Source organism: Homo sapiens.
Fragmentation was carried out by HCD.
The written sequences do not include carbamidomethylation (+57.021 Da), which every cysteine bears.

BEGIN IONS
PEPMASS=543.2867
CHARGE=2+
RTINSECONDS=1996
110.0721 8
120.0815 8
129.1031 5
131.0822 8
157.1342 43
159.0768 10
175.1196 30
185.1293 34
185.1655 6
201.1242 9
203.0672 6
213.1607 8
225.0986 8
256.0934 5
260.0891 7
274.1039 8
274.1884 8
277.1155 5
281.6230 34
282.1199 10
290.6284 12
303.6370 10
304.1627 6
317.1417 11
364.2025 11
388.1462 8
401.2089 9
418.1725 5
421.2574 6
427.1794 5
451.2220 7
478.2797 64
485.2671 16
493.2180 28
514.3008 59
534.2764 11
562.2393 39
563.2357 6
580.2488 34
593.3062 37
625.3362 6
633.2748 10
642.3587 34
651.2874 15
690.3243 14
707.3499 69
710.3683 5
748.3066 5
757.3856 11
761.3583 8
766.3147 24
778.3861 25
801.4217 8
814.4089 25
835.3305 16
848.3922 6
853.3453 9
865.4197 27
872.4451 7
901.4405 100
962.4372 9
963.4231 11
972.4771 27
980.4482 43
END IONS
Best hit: LASGDQPLER
How sure: secure, 99%
Could also be: n/a
PTMs: none
Monoisotopic mass: 1084.5513 Da
Precursor error: +7.0 ppm
Explained intensity: 35%
Cleavages seen: 8 of 9
Observed mass: 1084.559 Da
Residues the ladder does not order: P7-L8
Marked peaks:
- 175.1196: y_1
- 304.1627: y_2
- 514.3008: y_4
- 642.3587: y_5
- 757.3856: y_6
- 814.4089: y_7
- 901.4405: y_8
- 451.2220: y_8++
- 972.4771: y_9
- 185.1293: b_2
- 625.3362: y_5-NH3
- 157.1342: a_2
- 534.2764: parent-H2O++
- 260.0891: internal-SGD
- 388.1462: internal-SGDQ